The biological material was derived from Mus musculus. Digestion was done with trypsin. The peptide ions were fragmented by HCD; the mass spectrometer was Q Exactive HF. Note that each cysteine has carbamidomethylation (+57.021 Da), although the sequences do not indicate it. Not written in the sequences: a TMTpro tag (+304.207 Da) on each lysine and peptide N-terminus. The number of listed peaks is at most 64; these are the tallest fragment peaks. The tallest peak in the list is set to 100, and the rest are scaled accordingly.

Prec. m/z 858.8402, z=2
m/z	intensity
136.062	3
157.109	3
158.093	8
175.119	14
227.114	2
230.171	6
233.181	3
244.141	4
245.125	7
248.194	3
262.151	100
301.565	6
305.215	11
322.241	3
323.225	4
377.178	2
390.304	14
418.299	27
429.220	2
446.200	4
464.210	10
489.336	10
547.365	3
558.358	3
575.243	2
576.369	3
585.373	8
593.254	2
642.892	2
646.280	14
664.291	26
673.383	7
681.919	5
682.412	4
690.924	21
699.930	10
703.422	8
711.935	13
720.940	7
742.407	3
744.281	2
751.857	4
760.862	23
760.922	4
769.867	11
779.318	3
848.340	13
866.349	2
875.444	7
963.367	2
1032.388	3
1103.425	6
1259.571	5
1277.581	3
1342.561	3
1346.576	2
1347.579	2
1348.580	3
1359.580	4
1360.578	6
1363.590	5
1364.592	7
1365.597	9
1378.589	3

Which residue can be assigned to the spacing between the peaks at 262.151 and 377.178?
The spacing comes out at 115.027. That corresponds to aspartate (D), residue mass 115.027.

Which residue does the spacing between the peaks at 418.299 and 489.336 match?
Subtraction gives 71.037, which matches the residue mass of alanine (A) (71.037).

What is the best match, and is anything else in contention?
LAS(ph)DS(ph)DAESDSR
Estimated confidence: secure, 98%

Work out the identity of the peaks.
157.109 = y1-H2O; 158.093 = y1-NH3; 175.119 = y1; 244.141 = y2-H2O; 245.125 = y2-NH3; 262.151 = y2; 305.215 = tag ion; 377.178 = y3; 390.304 = a1; 418.299 = b1; 446.200 = y4-H2O; 464.210 = y4; 489.336 = b2; 558.358 = b3-H3PO4; 575.243 = y5-H2O; 593.254 = y5; 646.280 = y6-H2O; 664.291 = y6; 673.383 = b4-H3PO4; 779.318 = y7; 848.340 = y8-H3PO4; 963.367 = y9-H3PO4

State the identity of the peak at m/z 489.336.
Ion b2 is the peak at m/z 489.336: the first 2 residues (LA), charge 1+.